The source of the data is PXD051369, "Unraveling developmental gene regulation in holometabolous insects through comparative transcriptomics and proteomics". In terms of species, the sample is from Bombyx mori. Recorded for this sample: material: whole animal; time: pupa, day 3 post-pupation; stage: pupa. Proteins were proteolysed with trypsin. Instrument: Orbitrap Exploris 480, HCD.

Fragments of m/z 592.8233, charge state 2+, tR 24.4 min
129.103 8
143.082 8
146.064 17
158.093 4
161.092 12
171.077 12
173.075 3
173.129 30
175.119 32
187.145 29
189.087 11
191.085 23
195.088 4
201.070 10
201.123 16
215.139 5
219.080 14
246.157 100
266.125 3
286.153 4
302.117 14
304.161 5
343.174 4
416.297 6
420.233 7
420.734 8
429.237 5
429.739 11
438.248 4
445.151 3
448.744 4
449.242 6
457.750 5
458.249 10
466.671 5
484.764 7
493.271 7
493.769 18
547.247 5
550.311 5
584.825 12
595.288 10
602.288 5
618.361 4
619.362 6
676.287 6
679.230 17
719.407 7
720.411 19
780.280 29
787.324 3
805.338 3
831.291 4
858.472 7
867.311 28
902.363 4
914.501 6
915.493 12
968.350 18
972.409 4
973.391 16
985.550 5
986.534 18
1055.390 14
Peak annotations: y1 at 175.12 | a2 at 173.13 | b2 at 201.12 | y6 at 719.41 | y3 at 416.30 | y5 at 618.36 | y1-NH3 at 158.09
Hits:
1) SLAGHTSDLKR [90%]
PTMs: none
Calculated monoisotopic mass: 1183.6309 Da
Error: +0.9 ppm
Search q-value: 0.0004
Protein: Ferritin (732949, Q1HQ02)
Protein's organism: Bombyx mori
Order not shown by the fragments: S1-L2, A3-H5, S7-D8, L9-K10